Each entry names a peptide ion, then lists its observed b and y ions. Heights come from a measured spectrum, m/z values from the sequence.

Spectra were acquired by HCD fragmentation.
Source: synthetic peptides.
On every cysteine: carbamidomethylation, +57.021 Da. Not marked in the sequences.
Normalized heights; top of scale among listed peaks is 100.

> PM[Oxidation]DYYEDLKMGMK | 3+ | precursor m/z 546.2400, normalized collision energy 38
> 147.113 | 58 = y1
> 245.095 | 35 = b2
> 278.153 | 16 = y2
> 335.175 | 41 = y3
> 354.201 | 11 = y6^2+
> 360.122 | 68 = b3
> 466.215 | 100 = y4
> 523.186 | 51 = b4
> 557.767 | 4 = y9^2+
> 594.310 | 53 = y5
> 686.249 | 17 = b5
> 696.812 | 3 = y11^2+
> 707.394 | 23 = y6
> 815.292 | 3 = b6
> 822.421 | 37 = y7
> 930.319 | 17 = b7
> 951.464 | 26 = y8
> 1114.527 | 15 = y9

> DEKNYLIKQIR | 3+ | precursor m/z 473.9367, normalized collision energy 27
> 175.119 | 17 = y1
> 208.634 | 2 = y3^2+
> 245.077 | 29 = b2
> 272.682 | 36 = y4^2+
> 288.203 | 13 = y2
> 325.643 | 3 = b5^2+
> 329.224 | 27 = y5^2+
> 373.172 | 4 = b3
> 382.185 | 6 = b6^2+
> 385.766 | 11 = y6^2+
> 416.262 | 69 = y3
> 438.727 | 1 = b7^2+
> 467.298 | 13 = y7^2+
> 487.215 | 6 = b4
> 524.319 | 59 = y8^2+
> 544.357 | 86 = y4
> 566.803 | 2 = b9^2+
> 588.367 | 100 = y9^2+
> 650.278 | 28 = b5
> 652.888 | 9 = y10^2+
> 657.441 | 39 = y5
> 763.362 | 20 = b6
> 770.525 | 5 = y6
> 876.446 | 5 = b7
> 933.588 | 2 = y7
> 1047.631 | 1 = y8

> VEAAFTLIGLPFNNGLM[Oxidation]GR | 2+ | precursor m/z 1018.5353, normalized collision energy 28
> 175.119 | 2 = y1
> 229.118 | 4 = b2
> 232.140 | 4 = y2
> 300.155 | 7 = b3
> 371.193 | 7 = b4
> 379.176 | 2 = y3
> 518.261 | 5 = b5
> 549.281 | 6 = y5
> 619.309 | 10 = b6
> 732.393 | 16 = b7
> 777.367 | 3 = y7
> 845.477 | 11 = b8
> 902.498 | 14 = b9
> 1015.582 | 6 = b10
> 1021.488 | 100 = y9
> 1134.572 | 15 = y10
> 1191.594 | 66 = y11
> 1304.678 | 25 = y12
> 1417.762 | 8 = y13
> 1518.810 | 8 = y14

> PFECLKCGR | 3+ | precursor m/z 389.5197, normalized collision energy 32
> 175.119 | 14 = y1
> 196.589 | 1 = y3^2+
> 232.140 | 19 = y2
> 245.128 | 16 = b2
> 260.637 | 5 = y4^2+
> 317.179 | 5 = y5^2+
> 374.171 | 13 = b3
> 388.194 | 5 = b6^2+
> 392.171 | 100 = y3
> 397.194 | 50 = y6^2+
> 461.715 | 24 = y7^2+
> 520.266 | 80 = y4
> 534.202 | 9 = b4
> 535.250 | 39 = y8^2+
> 633.350 | 48 = y5
> 647.286 | 1 = b5
> 775.381 | 1 = b6
> 793.381 | 58 = y6
> 922.423 | 13 = y7

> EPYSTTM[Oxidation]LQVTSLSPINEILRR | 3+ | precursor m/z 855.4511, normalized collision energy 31
> 175.119 | 62 = y1
> 505.809 | 23 = y8^2+
> 549.325 | 25 = y9^2+
> 649.383 | 12 = y11^2+
> 699.907 | 48 = y12^2+
> 749.441 | 69 = y13^2+
> 813.470 | 100 = y14^2+
> 870.012 | 72 = y15^2+
> 943.530 | 49 = y16^2+
> 994.054 | 76 = y17^2+
> 1044.578 | 47 = y18^2+
> 1088.094 | 48 = y19^2+
> 1169.625 | 32 = y20^2+

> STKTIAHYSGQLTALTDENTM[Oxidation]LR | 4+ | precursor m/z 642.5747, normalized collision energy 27
> 175.119 | 11 = y1
> 189.087 | 3 = b2
> 288.203 | 11 = y2
> 370.208 | 6 = b7^2+
> 418.230 | 5 = b4
> 435.238 | 7 = y3
> 463.577 | 9 = b13^3+
> 487.256 | 7 = b14^3+
> 498.227 | 10 = y8^2+
> 536.286 | 14 = y4
> 558.633 | 19 = b16^3+
> 587.796 | 30 = b11^2+
> 644.338 | 24 = b12^2+
> 650.329 | 39 = y5
> 694.862 | 37 = b13^2+
> 730.381 | 100 = b14^2+
> 779.372 | 36 = y6
> 786.923 | 37 = b15^2+
> 837.446 | 13 = b16^2+
> 894.399 | 51 = y7
> 894.960 | 9 = b17^2+
> 995.446 | 48 = y8
> 1016.503 | 7 = b19^2+
> 1179.567 | 6 = y10

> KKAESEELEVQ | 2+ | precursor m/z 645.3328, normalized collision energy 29
> 147.076 | 100 = y1
> 246.145 | 54 = y2
> 257.197 | 4 = b2
> 328.234 | 2 = b3
> 375.187 | 3 = y3
> 401.701 | 3 = b7^2+
> 457.277 | 6 = b4
> 458.243 | 7 = b8^2+
> 488.271 | 3 = y4
> 522.764 | 50 = b9^2+
> 544.309 | 2 = b5
> 572.298 | 31 = b10^2+
> 617.314 | 1 = y5
> 673.352 | 6 = b6
> 802.394 | 10 = b7
> 833.389 | 1 = y7
> 915.478 | 16 = b8
> 1044.521 | 57 = b9
> 1143.589 | 43 = b10
> 1161.563 | 1 = y10

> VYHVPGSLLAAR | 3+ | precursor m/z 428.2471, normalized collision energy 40
> 175.119 | 64 = y1
> 246.156 | 16 = y2
> 317.193 | 66 = y3
> 400.198 | 100 = b3
> 430.277 | 56 = y4
> 499.266 | 26 = b4
> 543.361 | 7 = y5
> 630.393 | 3 = y6
> 687.415 | 3 = y7
> 784.468 | 3 = y8